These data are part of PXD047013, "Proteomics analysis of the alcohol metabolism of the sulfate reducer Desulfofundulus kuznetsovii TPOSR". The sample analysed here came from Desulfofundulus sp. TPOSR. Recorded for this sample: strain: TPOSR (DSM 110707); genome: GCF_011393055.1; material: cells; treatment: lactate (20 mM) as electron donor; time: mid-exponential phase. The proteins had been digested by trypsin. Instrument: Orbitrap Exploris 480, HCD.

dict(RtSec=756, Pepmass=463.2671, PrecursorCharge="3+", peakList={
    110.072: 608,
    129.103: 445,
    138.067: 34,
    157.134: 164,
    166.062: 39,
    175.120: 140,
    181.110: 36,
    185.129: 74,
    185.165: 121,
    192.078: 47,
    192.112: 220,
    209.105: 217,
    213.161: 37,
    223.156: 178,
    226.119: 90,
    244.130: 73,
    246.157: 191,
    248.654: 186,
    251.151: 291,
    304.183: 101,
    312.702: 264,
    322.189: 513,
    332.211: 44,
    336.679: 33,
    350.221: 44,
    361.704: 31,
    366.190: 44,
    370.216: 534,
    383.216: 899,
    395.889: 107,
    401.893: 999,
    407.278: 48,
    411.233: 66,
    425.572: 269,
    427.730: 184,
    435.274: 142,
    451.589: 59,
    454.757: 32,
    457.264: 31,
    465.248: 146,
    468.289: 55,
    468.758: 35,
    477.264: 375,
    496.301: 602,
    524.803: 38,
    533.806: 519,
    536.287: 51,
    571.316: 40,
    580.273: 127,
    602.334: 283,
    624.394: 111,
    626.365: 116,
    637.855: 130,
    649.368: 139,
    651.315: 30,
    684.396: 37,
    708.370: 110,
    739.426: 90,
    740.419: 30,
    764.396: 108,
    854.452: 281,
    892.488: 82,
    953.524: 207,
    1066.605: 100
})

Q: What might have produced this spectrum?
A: LAHLVDDKIHAR
Confidence in the match: 99%

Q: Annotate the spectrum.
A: [(401.893, "y10+++"), (383.216, "y3"), (110.072, "imm(H)"), (496.301, "y4"), (370.216, "y6++"), (533.806, "y9++"), (322.189, "b3"), (477.264, "y8++"), (251.151, "internal HL"), (602.334, "y10++"), (854.452, "y7"), (425.572, "y11+++"), (312.702, "y5++"), (192.112, "y3++"), (209.105, "internal AH"), (953.524, "y8"), (246.157, "y2"), (248.654, "y4++"), (427.730, "y7++"), (223.156, "internal HL-CO"), (157.134, "a2"), (465.248, "internal HLVD"), (435.274, "b4"), (175.120, "y1"), (649.368, "b6"), (637.855, "y11++"), (185.165, "internal LV-CO"), (624.394, "y5"), (764.396, "b7"), (1066.605, "y9"), (739.426, "y6"), (892.488, "b8"), (185.129, "b2"), (244.130, "internal DK"), (407.278, "a4"), (350.221, "internal HLV"), (366.190, "y3-NH3"), (524.803, "y9-H2O++"), (213.161, "internal LV"), (181.110, "internal AH-CO"), (361.704, "y6-NH3++"), (457.264, "parent-H2O+++")]